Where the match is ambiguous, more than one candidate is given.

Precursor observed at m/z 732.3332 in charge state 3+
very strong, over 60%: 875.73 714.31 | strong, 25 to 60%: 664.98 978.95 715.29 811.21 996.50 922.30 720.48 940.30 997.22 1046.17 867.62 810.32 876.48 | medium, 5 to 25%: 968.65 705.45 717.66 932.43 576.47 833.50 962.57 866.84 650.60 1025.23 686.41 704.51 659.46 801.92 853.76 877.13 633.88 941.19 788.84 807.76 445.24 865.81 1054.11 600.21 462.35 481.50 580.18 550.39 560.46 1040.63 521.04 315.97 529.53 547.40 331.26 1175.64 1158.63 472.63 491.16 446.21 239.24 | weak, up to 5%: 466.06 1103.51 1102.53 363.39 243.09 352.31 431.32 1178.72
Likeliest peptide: SDLEMQYETLQEELMALK + an aluminium ion in place of three protons (+23.958 Da) (site open) [highly likely, 90%]
Protein's organism: Homo sapiens
Assigned peaks: 331.26 is y3 | 445.24 is b4 | 446.21 is b4 isotope | 462.35 is y4 | 481.50 is y8 2+ | 576.47 is b5 | 664.98 is y11 2+ | 704.51 is y6 or b6 | 833.50 is y7 | 867.62 is b7 or b14 2+ | 968.65 is b16 2+ | 997.22 is y16 2+ | 1025.23 is b17 2+ | 1103.51 is b9-H2O | 1175.64 is y10

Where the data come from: The sample is from Arabidopsis thaliana. Protease used: trypsin. Instrument of acquisition: LTQ Orbitrap Velos. The fragment scans are low resolution (about ±0.5 m/z).